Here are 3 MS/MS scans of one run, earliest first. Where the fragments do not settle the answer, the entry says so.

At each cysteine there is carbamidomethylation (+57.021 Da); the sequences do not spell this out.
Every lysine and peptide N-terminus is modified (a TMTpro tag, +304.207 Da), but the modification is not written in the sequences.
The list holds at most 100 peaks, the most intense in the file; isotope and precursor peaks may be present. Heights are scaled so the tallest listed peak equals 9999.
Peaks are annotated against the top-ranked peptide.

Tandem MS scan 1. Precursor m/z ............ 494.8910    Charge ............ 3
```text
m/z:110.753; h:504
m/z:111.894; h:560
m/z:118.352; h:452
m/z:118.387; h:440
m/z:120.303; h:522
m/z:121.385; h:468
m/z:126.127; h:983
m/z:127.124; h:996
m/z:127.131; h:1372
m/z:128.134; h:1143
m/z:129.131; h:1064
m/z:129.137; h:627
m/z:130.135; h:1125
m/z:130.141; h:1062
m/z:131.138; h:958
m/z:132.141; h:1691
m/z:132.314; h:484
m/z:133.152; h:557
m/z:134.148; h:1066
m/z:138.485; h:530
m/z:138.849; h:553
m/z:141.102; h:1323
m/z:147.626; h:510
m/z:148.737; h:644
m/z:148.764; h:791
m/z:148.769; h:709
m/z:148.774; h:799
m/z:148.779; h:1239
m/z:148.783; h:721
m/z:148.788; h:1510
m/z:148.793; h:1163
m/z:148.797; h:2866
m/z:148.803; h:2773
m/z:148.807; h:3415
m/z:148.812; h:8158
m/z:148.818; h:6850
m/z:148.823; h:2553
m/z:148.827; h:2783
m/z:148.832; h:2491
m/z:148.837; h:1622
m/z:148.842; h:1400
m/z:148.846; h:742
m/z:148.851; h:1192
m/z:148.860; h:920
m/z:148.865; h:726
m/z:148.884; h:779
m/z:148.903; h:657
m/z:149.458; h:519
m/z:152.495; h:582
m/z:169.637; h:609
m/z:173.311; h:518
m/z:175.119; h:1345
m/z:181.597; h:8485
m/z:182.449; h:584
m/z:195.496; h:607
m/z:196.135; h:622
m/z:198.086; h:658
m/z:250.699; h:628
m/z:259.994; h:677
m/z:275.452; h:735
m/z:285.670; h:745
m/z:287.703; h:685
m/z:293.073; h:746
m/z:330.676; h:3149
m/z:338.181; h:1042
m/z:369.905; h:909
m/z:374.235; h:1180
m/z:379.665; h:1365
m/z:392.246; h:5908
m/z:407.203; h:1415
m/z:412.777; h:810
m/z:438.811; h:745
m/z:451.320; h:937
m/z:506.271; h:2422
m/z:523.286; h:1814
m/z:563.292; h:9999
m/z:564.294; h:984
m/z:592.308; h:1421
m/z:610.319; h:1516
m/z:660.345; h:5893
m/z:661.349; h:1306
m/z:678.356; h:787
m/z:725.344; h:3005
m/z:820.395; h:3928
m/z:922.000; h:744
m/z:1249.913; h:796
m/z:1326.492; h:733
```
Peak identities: 126.13: tag reporter, 127.12: tag reporter, 127.13: tag reporter, 128.13: tag reporter, 129.13: tag reporter, 129.14: tag reporter, 130.14: tag reporter, 130.14: tag reporter, 131.14: tag reporter, 132.14: tag reporter, 133.15: tag reporter, 134.15: tag reporter, 175.12: y1, 330.68: y6-H3PO4(2+), 338.18: y2, 379.67: y6(2+), 392.25: b1, 407.20: y3-H3PO4, 506.27: y4-H3PO4, 523.29: b2, 563.29: y5-H3PO4, 564.29: y5-H3PO4 iso1, 592.31: b3-H2O, 610.32: b3, 660.35: y6-H3PO4, 661.35: y6-H3PO4 iso1, 725.34: b4
First choice: SMSDPGVS[Phospho]YR
Confidence in the match: 0.99
Close rivals: n/a
Chemical formula: C53[13C]7H97N14[15N]2O23PS
Calculated monoisotopic mass: 1481.6546 Da
Matched intensity: 40%

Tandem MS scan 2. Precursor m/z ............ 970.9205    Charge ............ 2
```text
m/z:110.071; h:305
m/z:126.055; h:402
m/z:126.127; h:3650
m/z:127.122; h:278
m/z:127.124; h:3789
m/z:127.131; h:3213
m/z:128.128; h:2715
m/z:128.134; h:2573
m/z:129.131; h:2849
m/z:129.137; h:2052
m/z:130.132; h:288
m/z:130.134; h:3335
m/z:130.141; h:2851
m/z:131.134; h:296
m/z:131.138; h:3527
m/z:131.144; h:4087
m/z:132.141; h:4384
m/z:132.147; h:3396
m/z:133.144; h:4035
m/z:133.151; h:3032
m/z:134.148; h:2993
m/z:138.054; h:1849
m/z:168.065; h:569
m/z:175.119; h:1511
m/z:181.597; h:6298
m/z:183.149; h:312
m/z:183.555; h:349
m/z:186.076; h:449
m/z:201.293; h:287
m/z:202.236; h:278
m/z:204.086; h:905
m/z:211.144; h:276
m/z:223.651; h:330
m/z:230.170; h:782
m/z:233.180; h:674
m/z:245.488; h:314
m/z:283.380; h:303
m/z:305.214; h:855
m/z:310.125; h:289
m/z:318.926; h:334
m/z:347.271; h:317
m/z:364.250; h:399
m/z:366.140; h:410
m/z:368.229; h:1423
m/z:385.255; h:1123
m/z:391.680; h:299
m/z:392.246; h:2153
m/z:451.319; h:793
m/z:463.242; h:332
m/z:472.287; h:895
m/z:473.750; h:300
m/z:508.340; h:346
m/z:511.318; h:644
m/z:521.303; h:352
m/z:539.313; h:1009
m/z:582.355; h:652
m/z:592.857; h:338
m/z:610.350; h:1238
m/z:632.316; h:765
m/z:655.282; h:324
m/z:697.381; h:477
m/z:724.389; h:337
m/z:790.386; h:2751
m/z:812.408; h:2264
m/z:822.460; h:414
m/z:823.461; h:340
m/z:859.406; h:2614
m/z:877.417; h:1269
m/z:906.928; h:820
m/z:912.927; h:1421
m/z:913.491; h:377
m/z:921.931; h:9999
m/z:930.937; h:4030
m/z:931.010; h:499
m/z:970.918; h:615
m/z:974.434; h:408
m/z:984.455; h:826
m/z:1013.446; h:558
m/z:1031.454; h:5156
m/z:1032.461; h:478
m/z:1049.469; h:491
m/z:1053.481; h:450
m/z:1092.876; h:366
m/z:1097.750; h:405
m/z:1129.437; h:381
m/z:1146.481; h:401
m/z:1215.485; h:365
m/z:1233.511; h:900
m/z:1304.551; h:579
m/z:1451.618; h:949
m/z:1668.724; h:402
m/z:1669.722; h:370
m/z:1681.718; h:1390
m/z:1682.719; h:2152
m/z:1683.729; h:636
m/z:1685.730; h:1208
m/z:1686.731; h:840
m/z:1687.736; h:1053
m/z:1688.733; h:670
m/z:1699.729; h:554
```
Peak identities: 126.13: tag reporter, 127.12: tag reporter, 127.12: tag reporter, 127.13: tag reporter, 128.13: tag reporter, 128.13: tag reporter, 129.13: tag reporter, 129.14: tag reporter, 130.13: tag reporter, 130.13: tag reporter, 130.14: tag reporter, 131.13: tag reporter, 131.14: tag reporter, 131.14: tag reporter, 132.14: tag reporter, 132.15: tag reporter, 133.14: tag reporter, 133.15: tag reporter, 134.15: tag reporter, 175.12: y1, 183.15: int. PL-CO, 211.14: int. PL, 305.21: cleaved tag, 364.25: a1, 368.23: y3-NH3, 385.26: y3, 392.25: b1, 472.29: y4, 511.32: a2, 521.30: b2-H2O, 539.31: b2, 582.36: a3, 610.35: b3, 632.32: y5, 697.38: b4, 790.39: y7, 812.41: b5, 859.41: y8-H3PO4, 921.93: prec-H3PO4(2+), 970.92: prec(2+), 974.43: y9-H3PO4, 984.46: b7, 1031.45: y10-H3PO4, 1032.46: y10-H3PO4 iso1, 1053.48: b8-H3PO4, 1129.44: y10, 1146.48: y11-H3PO4, 1233.51: y12-H3PO4, 1304.55: y13-H3PO4, 1451.62: y14-H3PO4
First choice: SFASDGDS[Phospho]GTCSPLR
Confidence in the match: 0.99
Close rivals: n/a
Chemical formula: C70[13C]7H123N20[15N]2O32PS
Calculated monoisotopic mass: 1939.8308 Da
Matched intensity: 71%

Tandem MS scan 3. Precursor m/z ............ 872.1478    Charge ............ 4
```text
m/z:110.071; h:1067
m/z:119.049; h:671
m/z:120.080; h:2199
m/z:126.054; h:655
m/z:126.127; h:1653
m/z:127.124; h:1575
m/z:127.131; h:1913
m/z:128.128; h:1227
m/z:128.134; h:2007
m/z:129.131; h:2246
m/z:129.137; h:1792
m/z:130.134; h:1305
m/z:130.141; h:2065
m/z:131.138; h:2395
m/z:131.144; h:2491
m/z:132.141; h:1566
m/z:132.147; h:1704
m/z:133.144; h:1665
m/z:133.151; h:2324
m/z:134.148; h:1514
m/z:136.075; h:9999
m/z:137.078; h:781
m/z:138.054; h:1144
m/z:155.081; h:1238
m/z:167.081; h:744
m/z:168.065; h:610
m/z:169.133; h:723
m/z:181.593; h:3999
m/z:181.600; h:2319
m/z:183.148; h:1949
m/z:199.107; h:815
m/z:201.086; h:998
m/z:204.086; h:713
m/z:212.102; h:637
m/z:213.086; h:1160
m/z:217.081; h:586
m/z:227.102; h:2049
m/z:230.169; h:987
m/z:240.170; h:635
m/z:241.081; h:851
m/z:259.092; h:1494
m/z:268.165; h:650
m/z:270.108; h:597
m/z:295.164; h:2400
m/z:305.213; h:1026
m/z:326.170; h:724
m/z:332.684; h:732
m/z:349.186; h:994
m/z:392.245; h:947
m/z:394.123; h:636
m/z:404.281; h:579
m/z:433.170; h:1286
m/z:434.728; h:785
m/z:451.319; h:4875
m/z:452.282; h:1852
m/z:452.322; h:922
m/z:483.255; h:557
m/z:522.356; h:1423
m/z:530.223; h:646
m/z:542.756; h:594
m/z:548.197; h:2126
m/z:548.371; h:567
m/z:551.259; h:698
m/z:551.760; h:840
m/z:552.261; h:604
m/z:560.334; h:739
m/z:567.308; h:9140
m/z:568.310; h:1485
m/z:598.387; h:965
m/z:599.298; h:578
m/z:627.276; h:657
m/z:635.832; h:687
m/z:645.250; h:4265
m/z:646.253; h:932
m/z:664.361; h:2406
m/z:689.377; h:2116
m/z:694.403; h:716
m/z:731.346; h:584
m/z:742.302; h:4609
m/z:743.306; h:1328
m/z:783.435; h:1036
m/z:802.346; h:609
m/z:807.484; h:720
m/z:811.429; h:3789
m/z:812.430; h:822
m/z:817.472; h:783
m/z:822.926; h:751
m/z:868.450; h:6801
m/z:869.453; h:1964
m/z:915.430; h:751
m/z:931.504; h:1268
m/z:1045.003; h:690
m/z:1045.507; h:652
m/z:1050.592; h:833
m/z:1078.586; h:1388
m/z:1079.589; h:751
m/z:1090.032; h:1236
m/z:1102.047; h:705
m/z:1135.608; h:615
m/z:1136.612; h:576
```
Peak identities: 110.07: Imm-H, 120.08: Imm-F, 126.13: tag reporter, 127.12: tag reporter, 127.13: tag reporter, 128.13: tag reporter, 128.13: tag reporter, 129.13: tag reporter, 129.14: tag reporter, 130.13: tag reporter, 130.14: tag reporter, 131.14: tag reporter, 131.14: tag reporter, 132.14: tag reporter, 132.15: tag reporter, 133.14: tag reporter, 133.15: tag reporter, 134.15: tag reporter, 136.08: Imm-Y, 137.08: Imm-Y iso1, 268.17: int. GPI, 295.16: y2, 305.21: cleaved tag, 349.19: int. PPPG, 394.12: int. YDD, 433.17: int. PGYD, 452.28: b1, 530.22: int. PPGYD, 548.20: int. PGYDD, 567.31: b2, 568.31: b2 iso1, 627.28: int. PPPGYD, 645.25: int. PPGYDD, 646.25: int. PPGYDD iso1, 664.36: b3, 783.44: a4, 811.43: b4, 812.43: b4 iso1, 868.45: b5, 869.45: b5 iso1, 1050.59: a7, 1078.59: b7, 1079.59: b7 iso1, 1135.61: b8, 1136.61: b8 iso1
First choice: FDPFGPIGTS[Phospho]PSGPNPDHLPPPGYDDMYL as its M+1 isotope
Confidence in the match: 0.70
Close rivals: FDPFGPIGT[Phospho]SPSGPNPDHLPPPGYDDMYL as its M+1 isotope (0.10); FDPFGPIGTSPS[Phospho]GPNPDHLPPPGYDDMYL as its M+1 isotope (0.05); something unlisted (0.15)
Same sequence; the site is what is uncertain.

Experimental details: Biological source: Mus musculus. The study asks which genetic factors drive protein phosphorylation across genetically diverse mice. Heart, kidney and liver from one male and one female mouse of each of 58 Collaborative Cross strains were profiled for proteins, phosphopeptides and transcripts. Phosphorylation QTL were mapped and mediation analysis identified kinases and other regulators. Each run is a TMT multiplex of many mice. The sample: strain: Collaborative Cross strains (mixed in multiplex); material: heart; treatment: fasted 6 hours; extract: Fe-NTA phosphopeptide enrichment; multiplexed samples: male and female mice of 58 Collaborative Cross strains plus pooled reference. Proteins were cut into peptides with trypsin. Ion dissociation was performed by HCD.